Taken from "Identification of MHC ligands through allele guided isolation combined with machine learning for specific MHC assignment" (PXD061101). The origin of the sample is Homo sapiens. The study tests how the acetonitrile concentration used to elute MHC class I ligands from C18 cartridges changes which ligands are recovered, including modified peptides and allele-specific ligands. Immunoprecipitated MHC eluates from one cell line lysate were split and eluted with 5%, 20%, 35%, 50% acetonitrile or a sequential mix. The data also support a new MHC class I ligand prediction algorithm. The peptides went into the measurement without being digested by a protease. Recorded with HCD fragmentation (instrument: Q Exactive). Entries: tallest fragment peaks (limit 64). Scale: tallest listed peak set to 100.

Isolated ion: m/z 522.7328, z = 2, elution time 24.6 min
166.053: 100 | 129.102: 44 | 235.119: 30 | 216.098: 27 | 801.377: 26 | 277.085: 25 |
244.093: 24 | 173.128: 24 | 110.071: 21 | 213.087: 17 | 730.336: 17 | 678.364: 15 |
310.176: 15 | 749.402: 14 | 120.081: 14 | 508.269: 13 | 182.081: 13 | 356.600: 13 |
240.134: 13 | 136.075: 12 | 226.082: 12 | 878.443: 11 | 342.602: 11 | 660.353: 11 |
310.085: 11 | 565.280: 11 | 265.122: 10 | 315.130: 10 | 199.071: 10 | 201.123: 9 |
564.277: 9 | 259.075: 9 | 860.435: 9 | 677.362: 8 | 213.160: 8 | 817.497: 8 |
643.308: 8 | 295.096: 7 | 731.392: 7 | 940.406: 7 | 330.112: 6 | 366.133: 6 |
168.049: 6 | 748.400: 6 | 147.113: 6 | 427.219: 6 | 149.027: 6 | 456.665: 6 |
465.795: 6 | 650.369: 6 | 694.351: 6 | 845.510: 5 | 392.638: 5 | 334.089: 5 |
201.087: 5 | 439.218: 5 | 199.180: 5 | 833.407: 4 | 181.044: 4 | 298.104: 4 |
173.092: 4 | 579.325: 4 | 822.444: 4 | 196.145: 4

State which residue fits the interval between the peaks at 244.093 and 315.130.
The residue matching the gap of 71.037 is alanine (A), residue mass 71.037.

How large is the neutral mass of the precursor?
In daltons, 1043.451, from (m/z − 1.00728) × 2.

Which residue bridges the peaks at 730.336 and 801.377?
The difference is 71.041, which corresponds to alanine (A), residue mass 71.037.

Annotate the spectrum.
120.081 is imm F | 136.075 is imm Y | 182.081 is y1 | 216.098 is a2 | 226.082 is b2-18 | 244.093 is b2 | 298.104 is b3-17 | 310.176 is y2 | 315.130 is b3 | 439.218 is y3 | 643.308 is y5 | 730.336 is y6 | 801.377 is y7

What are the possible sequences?
1. NEASGFEKY | secure